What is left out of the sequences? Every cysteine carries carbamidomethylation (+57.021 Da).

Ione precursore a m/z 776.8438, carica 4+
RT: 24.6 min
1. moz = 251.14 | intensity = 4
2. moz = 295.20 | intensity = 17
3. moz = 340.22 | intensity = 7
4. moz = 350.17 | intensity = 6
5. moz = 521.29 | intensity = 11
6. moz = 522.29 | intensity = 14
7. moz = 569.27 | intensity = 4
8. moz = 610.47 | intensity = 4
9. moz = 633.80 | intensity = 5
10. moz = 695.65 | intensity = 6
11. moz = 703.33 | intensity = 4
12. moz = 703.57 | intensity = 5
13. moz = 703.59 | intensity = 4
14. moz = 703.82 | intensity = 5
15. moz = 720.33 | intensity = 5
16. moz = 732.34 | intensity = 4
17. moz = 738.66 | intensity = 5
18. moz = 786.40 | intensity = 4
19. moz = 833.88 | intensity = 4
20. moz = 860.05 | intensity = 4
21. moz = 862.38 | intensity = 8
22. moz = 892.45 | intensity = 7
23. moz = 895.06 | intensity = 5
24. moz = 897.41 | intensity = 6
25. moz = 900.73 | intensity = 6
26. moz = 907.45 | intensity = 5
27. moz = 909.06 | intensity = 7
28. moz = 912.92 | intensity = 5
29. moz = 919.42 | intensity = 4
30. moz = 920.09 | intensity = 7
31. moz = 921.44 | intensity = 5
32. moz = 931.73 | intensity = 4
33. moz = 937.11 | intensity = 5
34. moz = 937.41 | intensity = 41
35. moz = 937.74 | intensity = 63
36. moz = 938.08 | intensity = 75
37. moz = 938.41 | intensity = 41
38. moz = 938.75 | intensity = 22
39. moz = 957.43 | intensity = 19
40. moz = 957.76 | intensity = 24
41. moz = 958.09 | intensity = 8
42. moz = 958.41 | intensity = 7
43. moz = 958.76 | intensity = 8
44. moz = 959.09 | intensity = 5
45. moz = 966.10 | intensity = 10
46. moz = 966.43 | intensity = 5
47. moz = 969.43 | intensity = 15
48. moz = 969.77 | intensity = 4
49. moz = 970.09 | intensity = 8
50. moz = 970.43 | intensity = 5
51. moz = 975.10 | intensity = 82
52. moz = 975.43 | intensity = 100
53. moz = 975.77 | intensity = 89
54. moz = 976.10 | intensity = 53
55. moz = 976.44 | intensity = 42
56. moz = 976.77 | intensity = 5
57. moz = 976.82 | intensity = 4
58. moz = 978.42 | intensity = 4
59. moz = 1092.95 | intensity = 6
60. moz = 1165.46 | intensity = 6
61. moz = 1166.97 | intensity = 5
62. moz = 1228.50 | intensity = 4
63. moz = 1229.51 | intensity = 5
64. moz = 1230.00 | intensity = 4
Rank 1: SFDSNKIESEEVYHGTMEEDKQPEIY [near certain]
PTMs: none
Explained intensity: 24%
Bonds covered: 9 of 25
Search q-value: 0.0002
Protein's organism: Homo sapiens
Precursor neutral mass: 3103.346 Da
Residues the ladder does not order: S1-F2, S4-E8, S9-E11, V12-E19, D20-K21, P23-E24
Identified fragments:
1. moz = 251.14 | intensity = 4 | ion = unassigned
2. moz = 295.20 | intensity = 17 | ion = y2+
3. moz = 340.22 | intensity = 7 | ion = unassigned
4. moz = 350.17 | intensity = 6 | ion = b3+
5. moz = 521.29 | intensity = 11 | ion = y4+
6. moz = 522.29 | intensity = 14 | ion = unassigned
7. moz = 569.27 | intensity = 4 | ion = unassigned
8. moz = 610.47 | intensity = 4 | ion = unassigned
9. moz = 633.80 | intensity = 5 | ion = unassigned
10. moz = 695.65 | intensity = 6 | ion = unassigned
11. moz = 703.33 | intensity = 4 | ion = unassigned
12. moz = 703.57 | intensity = 5 | ion = unassigned
13. moz = 703.59 | intensity = 4 | ion = unassigned
14. moz = 703.82 | intensity = 5 | ion = unassigned
15. moz = 720.33 | intensity = 5 | ion = unassigned
16. moz = 732.34 | intensity = 4 | ion = unassigned
17. moz = 738.66 | intensity = 5 | ion = unassigned
18. moz = 786.40 | intensity = 4 | ion = unassigned
19. moz = 833.88 | intensity = 4 | ion = unassigned
20. moz = 860.05 | intensity = 4 | ion = unassigned
21. moz = 862.38 | intensity = 8 | ion = b15++ or b22+++
22. moz = 892.45 | intensity = 7 | ion = y7+
23. moz = 895.06 | intensity = 5 | ion = unassigned
24. moz = 897.41 | intensity = 6 | ion = unassigned
25. moz = 900.73 | intensity = 6 | ion = unassigned
26. moz = 907.45 | intensity = 5 | ion = unassigned
27. moz = 909.06 | intensity = 7 | ion = unassigned
28. moz = 912.92 | intensity = 5 | ion = unassigned
29. moz = 919.42 | intensity = 4 | ion = unassigned
30. moz = 920.09 | intensity = 7 | ion = y15++
31. moz = 921.44 | intensity = 5 | ion = b8+
32. moz = 931.73 | intensity = 4 | ion = unassigned
33. moz = 937.11 | intensity = 5 | ion = unassigned
34. moz = 937.41 | intensity = 41 | ion = unassigned
35. moz = 937.74 | intensity = 63 | ion = b24+++
36. moz = 938.08 | intensity = 75 | ion = unassigned
37. moz = 938.41 | intensity = 41 | ion = unassigned
38. moz = 938.75 | intensity = 22 | ion = unassigned
39. moz = 957.43 | intensity = 19 | ion = unassigned
40. moz = 957.76 | intensity = 24 | ion = y24+++
41. moz = 958.09 | intensity = 8 | ion = unassigned
42. moz = 958.41 | intensity = 7 | ion = unassigned
43. moz = 958.76 | intensity = 8 | ion = unassigned
44. moz = 959.09 | intensity = 5 | ion = unassigned
45. moz = 966.10 | intensity = 10 | ion = unassigned
46. moz = 966.43 | intensity = 5 | ion = unassigned
47. moz = 969.43 | intensity = 15 | ion = unassigned
48. moz = 969.77 | intensity = 4 | ion = unassigned
49. moz = 970.09 | intensity = 8 | ion = unassigned
50. moz = 970.43 | intensity = 5 | ion = unassigned
51. moz = 975.10 | intensity = 82 | ion = b25+++
52. moz = 975.43 | intensity = 100 | ion = unassigned
53. moz = 975.77 | intensity = 89 | ion = unassigned
54. moz = 976.10 | intensity = 53 | ion = unassigned
55. moz = 976.44 | intensity = 42 | ion = unassigned
56. moz = 976.77 | intensity = 5 | ion = unassigned
57. moz = 976.82 | intensity = 4 | ion = unassigned
58. moz = 978.42 | intensity = 4 | ion = unassigned
59. moz = 1092.95 | intensity = 6 | ion = unassigned
60. moz = 1165.46 | intensity = 6 | ion = unassigned
61. moz = 1166.97 | intensity = 5 | ion = unassigned
62. moz = 1228.50 | intensity = 4 | ion = b21++
63. moz = 1229.51 | intensity = 5 | ion = unassigned
64. moz = 1230.00 | intensity = 4 | ion = unassigned

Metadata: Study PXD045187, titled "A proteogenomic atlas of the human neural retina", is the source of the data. The sample comes from Homo sapiens. The digestion used chymotrypsin. The mass spectrometer used for acquisition was timsTOF Pro 2. Fragment m/z values are accurate only to about 0.5.